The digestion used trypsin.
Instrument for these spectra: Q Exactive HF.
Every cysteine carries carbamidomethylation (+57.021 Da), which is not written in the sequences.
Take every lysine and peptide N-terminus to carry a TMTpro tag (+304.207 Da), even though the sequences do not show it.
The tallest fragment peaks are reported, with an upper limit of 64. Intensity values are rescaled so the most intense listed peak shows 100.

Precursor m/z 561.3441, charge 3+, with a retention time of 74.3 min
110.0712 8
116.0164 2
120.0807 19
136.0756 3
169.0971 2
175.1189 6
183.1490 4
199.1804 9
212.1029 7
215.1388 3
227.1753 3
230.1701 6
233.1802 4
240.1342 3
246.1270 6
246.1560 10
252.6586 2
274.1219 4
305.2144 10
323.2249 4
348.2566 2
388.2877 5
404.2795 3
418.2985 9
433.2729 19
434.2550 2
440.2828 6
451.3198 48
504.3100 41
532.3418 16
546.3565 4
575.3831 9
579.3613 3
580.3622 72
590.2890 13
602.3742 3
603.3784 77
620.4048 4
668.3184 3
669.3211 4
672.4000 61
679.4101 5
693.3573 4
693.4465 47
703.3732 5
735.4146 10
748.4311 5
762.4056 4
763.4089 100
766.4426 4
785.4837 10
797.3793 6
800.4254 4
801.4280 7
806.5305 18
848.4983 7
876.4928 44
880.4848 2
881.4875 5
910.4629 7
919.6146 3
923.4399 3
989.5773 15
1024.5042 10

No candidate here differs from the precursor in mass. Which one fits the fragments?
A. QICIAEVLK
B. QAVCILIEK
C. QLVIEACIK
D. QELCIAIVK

Choose B, QAVCILIEK. b and y ion matches: 3 for A, 11 for B, 3 for C and 3 for D.

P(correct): 99%
Peaks accounted for:
| m/z | ion |
|---|---|
| 199.1804 | internal IL-CO |
| 227.1753 | internal IL |
| 246.1270 | internal CI-CO |
| 274.1219 | internal CI |
| 305.2144 | cleaved tag |
| 433.2729 | b1 |
| 451.3198 | y1 |
| 504.3100 | b2 |
| 575.3831 | a3 |
| 580.3622 | y2 |
| 603.3784 | b3 |
| 693.4465 | y3 |
| 735.4146 | a4 |
| 763.4089 | b4 |
| 806.5305 | y4 |
| 848.4983 | a5 |
| 876.4928 | b5 |
| 919.6146 | y5 |
| 989.5773 | b6 |